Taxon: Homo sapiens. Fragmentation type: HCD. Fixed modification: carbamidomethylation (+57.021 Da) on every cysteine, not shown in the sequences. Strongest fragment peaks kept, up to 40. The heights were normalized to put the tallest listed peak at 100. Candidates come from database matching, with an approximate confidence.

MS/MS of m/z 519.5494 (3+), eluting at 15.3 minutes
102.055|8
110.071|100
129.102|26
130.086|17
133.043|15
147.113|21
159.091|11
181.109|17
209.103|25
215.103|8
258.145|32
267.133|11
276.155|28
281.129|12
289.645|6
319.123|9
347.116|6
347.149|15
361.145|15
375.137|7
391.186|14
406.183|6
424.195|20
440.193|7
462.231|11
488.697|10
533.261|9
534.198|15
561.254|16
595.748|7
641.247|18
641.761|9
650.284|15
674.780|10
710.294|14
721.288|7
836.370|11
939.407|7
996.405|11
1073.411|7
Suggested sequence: HAGTGHCWCVDEK (confidence 99%)
Theoretical neutral mass: 1555.6296 Da
Precursor error: -2.1 ppm
Share of listed intensity explained: 86%
Cleavages seen: 11 of 12
Source protein: Thyroglobulin (TG, P01266)
Precursor neutral mass: 1555.626 Da
Residues whose order the peaks leave open: G3-T4
Annotated peaks:
  102.055 imm(E)
  110.071 imm(H)
  129.102 y1-H2O
  130.086 y1-NH3
  133.043 imm(C(cam))
  147.113 y1
  159.091 imm(W)
  181.109 a2
  209.103 b2
  215.103 int. VD
  258.145 y2-H2O
  276.155 y2
  281.129 b6++
  319.123 int. CW-CO
  347.116 int. CW
  361.145 b7++
  375.137 int. CVD
  391.186 y3
  406.183 b5-H2O
  424.195 b5
  533.261 a6
  534.198 b9++
  561.254 b6
  595.748 y9++
  641.247 b11++
  650.284 y5
  674.780 y11++
  710.294 y12++
  721.288 b7
  836.370 y6
  996.405 y7